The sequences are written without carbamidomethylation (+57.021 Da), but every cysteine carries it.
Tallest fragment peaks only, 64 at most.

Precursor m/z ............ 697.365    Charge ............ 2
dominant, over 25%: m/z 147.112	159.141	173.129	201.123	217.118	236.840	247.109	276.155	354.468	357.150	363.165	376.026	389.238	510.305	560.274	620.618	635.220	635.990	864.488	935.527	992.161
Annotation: y1 +K = 147.112, y2 +E = 276.155, y3 +I = 389.238, y7 = 864.488, y8 +A = 935.527, b2 +LS = 201.123, a2 = 173.129, int. SQF = 363.165
Rank 1: LSEEASQFIIEK 0.99
Modified residues: none | Chemical formula: C62H100N14O22 | Monoisotopic mass: 1392.7137 Da | Matched intensity: 46% | Taxon: Caenorhabditis elegans | Observed mass: 1392.715 Da | Order not fixed by the main ion series: L1-S2, S6-I9

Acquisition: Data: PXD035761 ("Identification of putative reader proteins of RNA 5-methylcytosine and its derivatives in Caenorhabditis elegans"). Sample from Caenorhabditis elegans. Conditions of this sample: material: whole worm lysate, RNA bait pulldown; time: gravid adult; medium: NGM plates with E. coli HB101. The digestion used trypsin. Measured on Q Exactive. The peak lists were processed by MaxQuant, which moves fragments of known charge to their 1+ m/z.